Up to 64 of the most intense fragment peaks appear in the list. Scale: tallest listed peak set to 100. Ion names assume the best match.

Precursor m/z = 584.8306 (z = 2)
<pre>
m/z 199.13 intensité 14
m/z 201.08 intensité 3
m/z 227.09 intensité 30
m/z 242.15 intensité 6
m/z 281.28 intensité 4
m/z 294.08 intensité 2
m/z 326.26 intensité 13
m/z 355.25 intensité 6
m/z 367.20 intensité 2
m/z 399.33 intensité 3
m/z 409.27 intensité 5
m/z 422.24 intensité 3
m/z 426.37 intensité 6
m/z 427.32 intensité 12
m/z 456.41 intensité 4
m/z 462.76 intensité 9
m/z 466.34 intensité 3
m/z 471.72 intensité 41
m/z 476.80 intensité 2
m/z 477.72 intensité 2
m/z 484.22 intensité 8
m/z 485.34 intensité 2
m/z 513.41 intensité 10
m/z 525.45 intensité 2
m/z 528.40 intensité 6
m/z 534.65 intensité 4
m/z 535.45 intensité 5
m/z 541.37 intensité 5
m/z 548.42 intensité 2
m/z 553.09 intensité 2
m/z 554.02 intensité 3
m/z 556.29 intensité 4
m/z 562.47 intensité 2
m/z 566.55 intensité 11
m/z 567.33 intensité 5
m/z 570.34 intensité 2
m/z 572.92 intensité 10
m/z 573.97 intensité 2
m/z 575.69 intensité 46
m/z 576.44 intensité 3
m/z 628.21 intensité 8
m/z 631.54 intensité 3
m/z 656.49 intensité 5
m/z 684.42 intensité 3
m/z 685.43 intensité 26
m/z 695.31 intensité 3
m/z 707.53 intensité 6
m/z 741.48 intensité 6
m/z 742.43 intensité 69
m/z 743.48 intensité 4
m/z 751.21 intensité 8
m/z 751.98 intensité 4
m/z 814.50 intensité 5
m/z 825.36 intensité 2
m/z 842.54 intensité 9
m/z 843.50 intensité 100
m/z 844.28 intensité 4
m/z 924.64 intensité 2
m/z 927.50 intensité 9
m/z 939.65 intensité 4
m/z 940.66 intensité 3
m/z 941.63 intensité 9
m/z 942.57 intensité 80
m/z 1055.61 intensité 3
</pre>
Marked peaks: y(2) 242.15; y(3) 355.25; y(4) 426.37; y(5) 513.41; y(7) 685.43; y(8) 742.43; y(9) 843.50; y(10) 942.57; y(10) 2+ 471.72; y(11) 1055.61; b(2) 227.09; b(3) 326.26; b(4) 427.32; b(5) 484.22; b(6) 541.37; b(7) 656.49; b(9) 814.50; b(10) 927.50; y(9)-H2O 825.36; y(10)-H2O 924.64; y(10)-H2O 2+ 462.76; b(5)-H2O 466.34; a(2) 199.13; a(4) 399.33; a(5) 456.41; precursor-H2O 2+ 575.69; b(5) M+1 485.34
Best match: ILVTGGDSAIGR[Label:13C(6)15N(4)]
Match probability: 0.99
Not ruled out: none close
Mods: a heavy SILAC label on R12
Molecular formula: C43[13C]6H87N11[15N]4O17
Monoisotopic mass: 1167.6487 Da
Precursor mass error: -1.8 ppm
Share of listed intensity explained: 76%
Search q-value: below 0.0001
From protein: Oxidoreductase, short chain dehydrogenase/reductase family protein (NWMN_2229, A0A0H3KEP6)
Protein positions: 51-62
Organism: Staphylococcus aureus
Neutral mass: 1167.647 Da

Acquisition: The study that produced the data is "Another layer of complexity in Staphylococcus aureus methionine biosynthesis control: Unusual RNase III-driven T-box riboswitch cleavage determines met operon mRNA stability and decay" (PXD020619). Derived from Staphylococcus aureus subsp. aureus str. Newman. The peptides result from digestion with trypsin. Fragmentation: CID. Fragment tolerance: 0.5 m/z.